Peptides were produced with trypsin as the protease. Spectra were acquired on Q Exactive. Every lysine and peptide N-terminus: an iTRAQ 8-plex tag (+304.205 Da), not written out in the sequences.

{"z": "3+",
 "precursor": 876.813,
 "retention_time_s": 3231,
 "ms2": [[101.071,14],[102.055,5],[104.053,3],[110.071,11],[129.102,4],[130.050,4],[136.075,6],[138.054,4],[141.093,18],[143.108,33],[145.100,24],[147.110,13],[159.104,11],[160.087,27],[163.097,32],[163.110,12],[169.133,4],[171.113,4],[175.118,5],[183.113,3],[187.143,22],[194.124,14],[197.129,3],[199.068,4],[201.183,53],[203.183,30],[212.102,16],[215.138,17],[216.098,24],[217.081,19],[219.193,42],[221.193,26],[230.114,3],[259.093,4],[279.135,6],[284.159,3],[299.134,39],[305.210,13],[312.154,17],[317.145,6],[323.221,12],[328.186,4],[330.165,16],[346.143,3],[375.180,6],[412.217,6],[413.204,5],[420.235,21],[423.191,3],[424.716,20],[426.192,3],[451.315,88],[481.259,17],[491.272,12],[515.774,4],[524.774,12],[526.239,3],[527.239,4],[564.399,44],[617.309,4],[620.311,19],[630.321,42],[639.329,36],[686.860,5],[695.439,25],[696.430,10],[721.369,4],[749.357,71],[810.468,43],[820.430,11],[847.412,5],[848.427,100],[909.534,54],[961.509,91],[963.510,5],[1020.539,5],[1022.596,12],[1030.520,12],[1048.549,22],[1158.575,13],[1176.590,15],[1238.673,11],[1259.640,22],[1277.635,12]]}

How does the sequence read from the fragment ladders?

In neutral form, the 3+ precursor at m/z 876.813 has a mass of 2627.417 Da.

y fragments, read from the C-terminus, starting with one water and one proton (19.018):
y1 451.315: +432.297 = K(+304.21)
y2 564.399: +113.084 = L/I
y3 695.439: +131.040 = M
y4 810.468: +115.029 = D
y5 909.534: +99.066 = V
y 1238.673: +329.139 = a gap (residues unknown)
Step from the last y ion to MH+: 1389.75 = a gap (residues unknown)

Here is the b series, read from the N-terminus and starting from a proton (1.007):
b1 420.235: +419.228 = D with the terminal +304.21
b2 491.272: +71.037 = A
b3 620.311: +129.039 = E
b4 749.357: +129.046 = E
b5 848.427: +99.070 = V
b6 961.509: +113.082 = L/I
b7 1048.549: +87.040 = S
b8 1176.590: +128.041 = Q
b9 1277.635: +101.045 = T

Between the cleavages of b 1277.635 and y 1238.673, by the precursor mass: 113.12 = L/I

These singly charged ions give only part of the sequence: DAEEVLSQTL(329.139 Da)VDMLK. L is written for L/I.

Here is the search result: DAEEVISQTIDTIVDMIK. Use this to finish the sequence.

329.139: DTI, 329.159 by calculation
Whole peptide: calculated 2627.419 Da, measured 2627.417.

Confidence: 99%
Labelled peaks:
- 451.315: y1
- 564.399: y2
- 695.439: y3
- 810.468: y4
- 909.534: y5
- 1022.596: y6
- 1238.673: y8
- 420.235: b1
- 491.272: b2
- 620.311: b3
- 749.357: b4
- 848.427: b5
- 961.509: b6
- 1048.549: b7
- 1176.590: b8
- 1277.635: b9
- 1030.520: b7-H2O
- 1158.575: b8-H2O
- 1259.640: b9-H2O
- 820.430: a5
- 1020.539: a7
- 187.143: internal TI-CO
- 197.129: internal TI-H2O
- 199.068: internal DT-H2O
- 212.102: internal QT-H2O
- 215.138: internal TI
- 216.098: internal SQ
- 217.081: internal DT
- 230.114: internal QT
- 259.093: internal EE
- 299.134: internal SQT-H2O
- 312.154: internal TID-H2O
- 317.145: internal SQT
- 328.186: internal IVD
- 330.165: internal TID
- 346.143: internal VDM
- 101.071: imm(Q)
- 102.055: imm(E)
- 104.053: imm(M)
- 305.210: cleaved tag